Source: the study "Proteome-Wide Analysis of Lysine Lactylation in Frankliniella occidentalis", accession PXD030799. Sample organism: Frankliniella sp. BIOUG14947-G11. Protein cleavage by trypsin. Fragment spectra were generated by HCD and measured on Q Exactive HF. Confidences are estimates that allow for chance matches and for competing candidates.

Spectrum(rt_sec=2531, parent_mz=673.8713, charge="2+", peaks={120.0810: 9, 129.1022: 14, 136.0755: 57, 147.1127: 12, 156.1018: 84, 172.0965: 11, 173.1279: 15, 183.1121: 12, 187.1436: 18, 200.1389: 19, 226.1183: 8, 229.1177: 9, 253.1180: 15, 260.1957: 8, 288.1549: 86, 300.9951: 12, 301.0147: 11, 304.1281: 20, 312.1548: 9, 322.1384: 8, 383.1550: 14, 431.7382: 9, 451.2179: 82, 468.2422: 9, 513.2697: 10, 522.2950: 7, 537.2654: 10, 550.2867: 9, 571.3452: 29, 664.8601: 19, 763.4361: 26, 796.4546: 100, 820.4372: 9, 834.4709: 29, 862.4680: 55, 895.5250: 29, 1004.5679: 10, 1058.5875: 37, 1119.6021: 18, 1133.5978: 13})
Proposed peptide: QVDGIAPTFAK[Lactyl]K, 40%
Peaks accounted for: 147.1127 = y_1+ | 763.4361 = y_6+ | 834.4709 = y_7+ | 1004.5679 = y_9+ | 1119.6021 = y_10+ | 513.2697 = b_5+ | 129.1022 = y_1-H2O+ | 383.1550 = b_4-NH3+ | 200.1389 = a_2+ | 664.8601 = prec-H2O++ | 120.0810 = Imm-F